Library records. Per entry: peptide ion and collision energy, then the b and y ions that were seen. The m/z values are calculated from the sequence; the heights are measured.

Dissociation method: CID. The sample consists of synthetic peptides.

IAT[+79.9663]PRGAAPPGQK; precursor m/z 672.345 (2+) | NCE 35
366.142/4.00 b3+
429.246/3.00 y4+
458.226/1.00 b9++
489.778/100.00 y10++
526.298/18.99 y5+
580.285/22.00 y11++
597.336/3.00 y6+
599.292/3.00 b12++
615.803/3.00 y12++
619.296/3.00 b5+
725.394/3.00 y8+
747.355/2.00 b7+
818.392/14.00 b8+
915.445/1.00 b9+
978.548/8.00 y10+
1197.578/2.00 b12+

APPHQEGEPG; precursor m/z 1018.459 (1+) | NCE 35
531.267/6.00 b5+
660.310/9.00 b6+
717.331/3.00 b7+
753.316/7.00 y7+
846.374/100.00 b8+
850.369/12.00 y8+
943.427/2.00 b9+
947.422/6.00 y9+

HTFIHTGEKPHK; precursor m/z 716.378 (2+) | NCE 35
239.114/14.28 b2+
284.172/14.28 y2+
381.224/42.85 y3+
386.182/14.28 b3+
499.266/35.72 b4+
509.319/28.56 y4+
574.796/14.28 b10++
597.325/21.42 y10++
636.325/35.72 b5+
638.362/57.13 y5+
643.325/100.00 b11++
647.849/28.56 y11++
695.383/42.85 y6+
737.373/14.28 b6+
796.431/28.56 y7+
923.437/42.85 b8+
933.490/42.85 y8+
1046.574/28.56 y9+
1051.532/64.31 b9+
1193.643/35.72 y10+

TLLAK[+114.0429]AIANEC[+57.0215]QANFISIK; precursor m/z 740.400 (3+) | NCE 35
215.139/4.00 b2+
230.660/1.00 y4++
260.197/2.00 y2+
304.194/2.00 y5++
321.203/1.00 b5++
328.223/11.00 b3+
347.229/37.99 y3+
356.721/4.00 b6++
361.216/2.00 y6++
399.260/11.00 b4+
413.263/3.00 b7++
448.782/3.00 b8++
460.313/22.00 y4+
505.803/8.00 b9++
540.779/24.00 y9++
570.325/11.00 b10++
605.300/15.00 y10++
607.381/18.01 y5+
641.398/34.01 b5+
650.340/18.01 b11++
662.322/85.01 y11++
697.840/100.00 y12++
712.435/62.01 b6+
714.369/25.00 b12++
721.424/50.00 y6+
749.888/3.00 b13++
754.382/33.01 y13++
789.901/28.00 y14++
792.461/36.01 y7+
806.909/11.00 b14++
825.519/56.01 b7+
880.443/36.01 b15++
896.556/68.02 b8+
910.970/58.01 y15++
920.520/31.01 y8+
936.985/54.98 b16++
946.488/93.99 y16++
980.501/13.00 b17++
1003.030/97.02 y17++
1010.599/20.00 b9+
1037.043/13.00 b18++
1059.572/3.00 y18++
1080.551/17.00 y9+
1139.642/8.00 b10+
1209.593/3.00 y10+
1323.636/11.00 y11+
1394.673/2.00 y12+

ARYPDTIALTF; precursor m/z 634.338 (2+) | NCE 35
267.134/23.00 y2+
380.218/4.00 y3+
444.732/3.00 b8++
451.255/5.00 y4+
501.274/21.00 b9++
551.798/100.00 b10++
564.339/1.00 y5+
603.289/2.00 b5+
704.336/2.00 b6+
817.420/13.00 b7+
888.457/11.00 b8+
1001.541/36.01 b9+
1040.530/2.00 y9+
1102.589/3.00 b10+

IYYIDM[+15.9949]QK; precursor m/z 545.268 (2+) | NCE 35
277.155/33.01 b2+
407.194/9.00 y6++
422.207/10.00 y3+
440.218/23.00 b3+
488.726/6.00 y7++
537.234/70.02 y4+
553.302/2.00 b4+
650.318/21.00 y5+
668.329/12.00 b5+
813.381/100.00 y6+
815.364/2.00 b6+
943.423/3.00 b7+
976.444/4.00 y7+

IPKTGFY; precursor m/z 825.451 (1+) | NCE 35
329.150/2.00 y2+
339.239/16.00 b3+
386.171/1.00 y3+
440.287/10.00 b4+
487.219/3.00 y4+
497.308/9.00 b5+
615.314/74.02 y5+
644.377/100.00 b6+
712.366/56.01 y6+

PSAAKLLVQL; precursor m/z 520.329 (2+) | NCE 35
185.092/6.00 b2+
228.134/8.00 b5++
256.129/4.00 b3+
260.160/16.00 y2+
327.166/9.00 b4+
341.218/4.00 b7++
359.229/13.00 y3+
390.753/5.00 b8++
455.261/100.00 b5+
472.313/5.00 y4+
568.345/10.00 b6+
585.397/4.00 y5+
681.429/26.00 b7+
713.492/8.00 y6+
780.498/49.00 b8+
784.529/8.00 y7+
855.566/24.00 y8+
908.556/6.00 b9+
942.598/11.00 y9+

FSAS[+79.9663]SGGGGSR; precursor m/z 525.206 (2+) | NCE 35
175.119/14.00 y1+
217.111/40.99 y5++
235.108/43.99 b2+
262.151/7.00 y2+
289.138/9.00 y7++
306.145/11.00 b3+
319.172/9.00 y3+
372.637/2.00 y8++
376.194/27.00 y4+
408.156/24.00 y9++
433.215/50.98 y5+
451.672/32.01 y10++
473.143/18.99 b4+
490.237/100.00 y6+
560.175/5.00 b5+
577.269/68.99 y7+
617.197/4.00 b6+
674.218/11.00 b7+
731.240/4.00 b8+
744.267/52.98 y8+
788.261/3.00 b9+
815.304/85.99 y9+
875.293/7.00 b10+
902.336/29.00 y10+

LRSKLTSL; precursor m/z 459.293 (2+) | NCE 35
219.134/25.00 y2+
243.163/3.00 b4++
270.192/8.00 b2+
299.705/3.00 b5++
320.182/10.00 y3+
350.229/18.99 b6++
357.224/4.00 b3+
393.745/34.01 b7++
402.751/100.00 y7++
433.266/6.00 y4+
485.319/16.00 b4+
561.361/5.00 y5+
598.404/34.01 b5+
648.393/8.00 y6+
699.451/23.00 b6+
786.483/3.00 b7+
804.494/4.00 y7+

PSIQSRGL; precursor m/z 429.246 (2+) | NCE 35
132.102/4.00 y1+
185.092/38.99 b2+
189.123/2.00 y2+
280.661/28.00 y5++
298.176/12.00 b3+
335.188/21.00 b6++
337.203/11.00 y6++
345.224/8.00 y3+
363.698/43.99 b7++
380.719/4.00 y7++
432.257/5.00 y4+
513.267/2.00 b5+
560.315/100.00 y5+
669.368/2.00 b6+
673.399/89.01 y6+
726.389/10.00 b7+
760.431/58.98 y7+